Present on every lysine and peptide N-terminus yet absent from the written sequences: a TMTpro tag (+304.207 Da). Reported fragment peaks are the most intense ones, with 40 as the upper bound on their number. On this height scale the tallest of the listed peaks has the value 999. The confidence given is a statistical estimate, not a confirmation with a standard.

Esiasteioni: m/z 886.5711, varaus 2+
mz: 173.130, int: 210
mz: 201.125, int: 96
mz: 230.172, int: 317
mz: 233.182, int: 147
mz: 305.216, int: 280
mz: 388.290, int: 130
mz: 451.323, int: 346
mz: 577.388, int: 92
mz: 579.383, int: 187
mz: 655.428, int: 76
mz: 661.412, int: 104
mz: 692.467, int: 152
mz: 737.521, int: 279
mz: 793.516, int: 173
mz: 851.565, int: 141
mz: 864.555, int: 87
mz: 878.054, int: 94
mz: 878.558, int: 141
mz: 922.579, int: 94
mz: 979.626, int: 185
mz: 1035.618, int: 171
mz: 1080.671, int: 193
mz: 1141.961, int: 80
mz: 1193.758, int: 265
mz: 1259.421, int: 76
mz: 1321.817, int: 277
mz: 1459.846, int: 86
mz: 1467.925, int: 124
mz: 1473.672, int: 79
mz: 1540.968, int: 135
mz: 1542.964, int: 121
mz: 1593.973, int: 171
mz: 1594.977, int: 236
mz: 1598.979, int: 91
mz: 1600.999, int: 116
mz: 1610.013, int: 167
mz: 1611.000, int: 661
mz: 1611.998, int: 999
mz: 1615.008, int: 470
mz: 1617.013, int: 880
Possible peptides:
#1 KNQTLQK (99%)
Mods: only the fixed ones; Theoretical neutral mass: 1771.1138 Da; Precursor mass error: +7.8 ppm; Intensity explained: 34%; Measured neutral mass: 1771.128 Da; Residues the ladder does not order: none
Fragment matches: tag ion = 305.216, y1 = 451.323, y2 = 579.383, b6++ = 661.412, y3 = 692.467, b1 = 737.521, y4 = 793.516, b2 = 851.565, prec-NH3++ = 878.054, prec-NH3++ isotope = 878.558, b3 = 979.626, y6 = 1035.618, b4 = 1080.671, b5 = 1193.758, b6 = 1321.817

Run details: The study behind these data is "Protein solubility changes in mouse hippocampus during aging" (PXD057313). The specimen is from Mus musculus. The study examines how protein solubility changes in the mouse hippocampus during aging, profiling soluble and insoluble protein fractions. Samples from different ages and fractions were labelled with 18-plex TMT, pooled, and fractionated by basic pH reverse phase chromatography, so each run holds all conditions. Recorded for this sample: run type: fraction series; material: hippocampus; fraction: 14. Proteolysis was carried out with trypsin. Setup: Orbitrap Exploris 480, HCD.